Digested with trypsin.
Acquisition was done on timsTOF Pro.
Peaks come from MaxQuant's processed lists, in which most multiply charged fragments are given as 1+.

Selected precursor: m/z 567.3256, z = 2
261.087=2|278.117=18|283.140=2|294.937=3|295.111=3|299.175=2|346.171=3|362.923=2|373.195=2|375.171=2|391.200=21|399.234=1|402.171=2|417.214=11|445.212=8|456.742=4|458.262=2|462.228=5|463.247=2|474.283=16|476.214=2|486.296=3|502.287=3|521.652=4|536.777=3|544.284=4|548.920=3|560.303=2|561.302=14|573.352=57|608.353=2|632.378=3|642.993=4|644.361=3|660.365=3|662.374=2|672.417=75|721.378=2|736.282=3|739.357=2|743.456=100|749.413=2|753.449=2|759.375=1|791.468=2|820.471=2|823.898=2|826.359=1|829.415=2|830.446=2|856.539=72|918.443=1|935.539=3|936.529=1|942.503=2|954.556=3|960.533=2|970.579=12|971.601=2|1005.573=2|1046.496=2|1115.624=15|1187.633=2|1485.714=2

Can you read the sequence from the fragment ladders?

Converting the precursor at m/z 567.3256 (2+) to neutral mass gives 1132.637 Da.

y series from the C-terminal end, starting value H2O + H+ (19.018):
y ion 474.283: +455.265 = a gap, left open
y ion 573.352: +99.069 = V
y ion 672.417: +99.065 = V
y ion 743.456: +71.039 = A
y ion 856.539: +113.083 = L/I
y ion 970.579: +114.040 = N
From: last y ion; to: whole peptide (MH+); difference: 163.06 = Y

Beginning at a proton (1.007), read the b ions from the N-terminus:
b2 278.117: +277.110 = a gap that could be N + Y
b3 391.200: +113.083 = L/I
b4 462.228: +71.028 = A
b5 561.302: +99.074 = V
b6 660.365: +99.063 = V
Gap from the last b ion to MH+ - H2O: 455.27 = a gap, left open

From these steps alone: YNLAVV[455.265 Da]. I and L are not distinguished.

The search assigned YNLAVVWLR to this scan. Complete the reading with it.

Gap 455.265 -> WLR (455.264)
Total: 1132.639 Da calculated, 1132.637 Da from the precursor.

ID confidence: almost certain
Peak identities:
474.283,y3
573.352,y4
672.417,y5
743.456,y6
856.539,y7
970.579,y8
278.117,b2
391.200,b3
462.228,b4
561.302,b5
660.365,b6
261.087,b2-NH3
445.212,b4-NH3
544.284,b5-NH3
829.415,b7-NH3
942.503,b8-NH3
632.378,a6